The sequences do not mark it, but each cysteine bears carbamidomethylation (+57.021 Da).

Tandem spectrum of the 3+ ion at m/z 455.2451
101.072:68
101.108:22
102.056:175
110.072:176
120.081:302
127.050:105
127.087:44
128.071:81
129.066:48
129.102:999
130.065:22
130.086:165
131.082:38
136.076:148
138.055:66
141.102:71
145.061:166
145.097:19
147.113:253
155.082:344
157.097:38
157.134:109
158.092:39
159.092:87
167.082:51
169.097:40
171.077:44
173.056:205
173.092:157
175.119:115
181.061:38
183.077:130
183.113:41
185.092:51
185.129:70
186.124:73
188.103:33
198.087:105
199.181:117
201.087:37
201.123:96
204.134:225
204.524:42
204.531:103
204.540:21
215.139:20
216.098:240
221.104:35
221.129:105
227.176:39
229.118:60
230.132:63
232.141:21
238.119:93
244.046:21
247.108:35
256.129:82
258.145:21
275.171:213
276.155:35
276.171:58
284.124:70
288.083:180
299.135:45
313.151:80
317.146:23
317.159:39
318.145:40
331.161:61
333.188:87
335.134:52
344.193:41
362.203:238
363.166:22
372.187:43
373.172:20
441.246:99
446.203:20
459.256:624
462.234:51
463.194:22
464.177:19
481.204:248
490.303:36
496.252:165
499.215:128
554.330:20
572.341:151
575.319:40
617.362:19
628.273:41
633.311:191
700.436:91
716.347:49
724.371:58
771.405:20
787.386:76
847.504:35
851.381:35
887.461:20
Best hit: EATNTFKLPSAGK
How sure: 0.99
Elemental formula: C60H98N16O20
Error: -0.6 ppm
Intensity explained: 53%
Cleavages seen: 9 of 12
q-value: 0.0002
Stretches of unproven order: E1-A2, T3-T5
Annotated peaks:
147.113 y1
204.134 y2
275.171 y3
362.203 y4
459.256 y5
230.132 y5++
572.341 y6
700.436 y7
847.504 y8
201.087 b2
129.102 y1-H2O
130.086 y1-NH3
186.124 y2-H2O
258.145 y3-NH3
344.193 y4-H2O
441.246 y5-H2O
221.129 y5-H2O++
554.330 y6-H2O
183.077 b2-H2O
284.124 b3-H2O
499.215 b5-H2O
887.461 b8-H2O
102.056 a1
173.092 a2
198.087 int. SAG-H2O
216.098 int. SAG
238.119 int. PSA-H2O
256.129 int. PSA
299.135 int. TNT-H2O
313.151 int. PSAG
317.146 int. TNT
363.166 int. NTF
490.303 int. TFKL
101.108 Imm-K
120.081 Imm-F
Likely interfering peptide: DGDLLAM(+15.99)HYTGR (3+, m/z 455.55): b2 173.056, y1 175.119, y2 232.141, b3 288.083, y3 333.188, y4 496.252, y5 633.311, y7 851.381

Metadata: Proteins were cut into peptides with trypsin. Measured on Q Exactive.